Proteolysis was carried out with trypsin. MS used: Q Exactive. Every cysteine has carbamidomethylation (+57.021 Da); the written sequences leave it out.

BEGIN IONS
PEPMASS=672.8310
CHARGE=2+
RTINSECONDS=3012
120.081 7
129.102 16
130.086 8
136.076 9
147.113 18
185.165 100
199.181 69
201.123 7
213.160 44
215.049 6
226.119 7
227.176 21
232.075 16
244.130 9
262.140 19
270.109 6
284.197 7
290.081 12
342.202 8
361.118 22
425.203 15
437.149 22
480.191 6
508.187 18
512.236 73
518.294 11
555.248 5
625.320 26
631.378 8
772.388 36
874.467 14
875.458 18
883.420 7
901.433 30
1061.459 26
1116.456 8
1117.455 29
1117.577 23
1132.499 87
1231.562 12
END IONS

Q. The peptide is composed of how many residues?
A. It contains 11 residues.

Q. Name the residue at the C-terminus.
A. It is lysine (K).

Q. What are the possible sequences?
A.
#1 IVACEFISYDK, probability 99%

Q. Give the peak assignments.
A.
m/z 120.081: immonium F
m/z 129.102: y1-H2O+
m/z 130.086: y1-NH3+
m/z 136.076: immonium Y
m/z 147.113: y1+
m/z 185.165: a2+
m/z 201.123: internal-IS
m/z 213.160: b2+
m/z 232.075: internal-AC
m/z 244.130: y2-H2O+
m/z 262.140: y2+
m/z 284.197: b3+
m/z 290.081: internal-CE
m/z 361.118: internal-ACE
m/z 425.203: y3+
m/z 437.149: internal-CEF
m/z 508.187: internal-ACEF
m/z 512.236: y4+
m/z 625.320: y5+
m/z 772.388: y6+
m/z 883.420: y7-H2O+
m/z 901.433: y7+
m/z 1061.459: y8+
m/z 1132.499: y9+
m/z 1231.562: y10+

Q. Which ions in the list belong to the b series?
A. b2 and b3.

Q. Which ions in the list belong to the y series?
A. y1, y2, y3, y4, y5, y6, y7, y8, y9 and y10.

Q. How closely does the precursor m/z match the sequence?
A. Theoretical m/z = 672.8288, thus error = +3.2 ppm.